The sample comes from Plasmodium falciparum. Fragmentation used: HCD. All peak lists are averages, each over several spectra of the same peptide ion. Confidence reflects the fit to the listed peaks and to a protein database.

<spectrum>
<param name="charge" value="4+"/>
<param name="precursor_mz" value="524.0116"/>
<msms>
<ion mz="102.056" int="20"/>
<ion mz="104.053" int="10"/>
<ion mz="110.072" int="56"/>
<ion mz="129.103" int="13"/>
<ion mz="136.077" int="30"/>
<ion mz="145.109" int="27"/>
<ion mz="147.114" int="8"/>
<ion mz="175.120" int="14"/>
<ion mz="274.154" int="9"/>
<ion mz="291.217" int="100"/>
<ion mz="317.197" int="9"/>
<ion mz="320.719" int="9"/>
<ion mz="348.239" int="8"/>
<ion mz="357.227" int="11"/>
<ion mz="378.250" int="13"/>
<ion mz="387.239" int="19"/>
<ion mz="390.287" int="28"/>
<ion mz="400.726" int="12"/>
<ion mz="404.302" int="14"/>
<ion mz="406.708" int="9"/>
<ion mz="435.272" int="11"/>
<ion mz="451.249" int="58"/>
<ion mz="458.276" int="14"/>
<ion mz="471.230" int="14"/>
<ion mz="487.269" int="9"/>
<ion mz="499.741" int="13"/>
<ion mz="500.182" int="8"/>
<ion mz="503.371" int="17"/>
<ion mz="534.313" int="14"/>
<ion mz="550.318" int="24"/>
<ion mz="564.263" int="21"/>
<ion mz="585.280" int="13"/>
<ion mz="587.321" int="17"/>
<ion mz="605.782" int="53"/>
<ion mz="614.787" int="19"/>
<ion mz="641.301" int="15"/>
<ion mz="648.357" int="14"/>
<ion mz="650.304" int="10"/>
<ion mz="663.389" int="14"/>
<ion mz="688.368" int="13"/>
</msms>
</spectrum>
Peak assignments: 291.22: y1, 451.25: y2, 550.32: y3, 585.28: b4, 406.71: b6 2+, 471.23: b7 2+, 499.74: b8 2+, 564.26: b9 2+, 614.79: b10 2+, 650.30: b11 2+, 605.78: b10-H2O 2+, 102.06: imm. E, 104.05: imm. M, 110.07: imm. H, 145.11: cleaved tag
Candidates, best first: {"[iTRAQ4plex]-SSEHINEGETAMLVC[Carbamidomethyl]K[iTRAQ4plex]": "99%"}
Modifications: an iTRAQ 4-plex tag on the N-terminus, carbamidomethylation on C15 and an iTRAQ 4-plex tag on K16
Matched intensity: 56%
Cleavages seen: 10 of 15
Residues the ladder does not order: S1-H4, I5-N6, M12-L13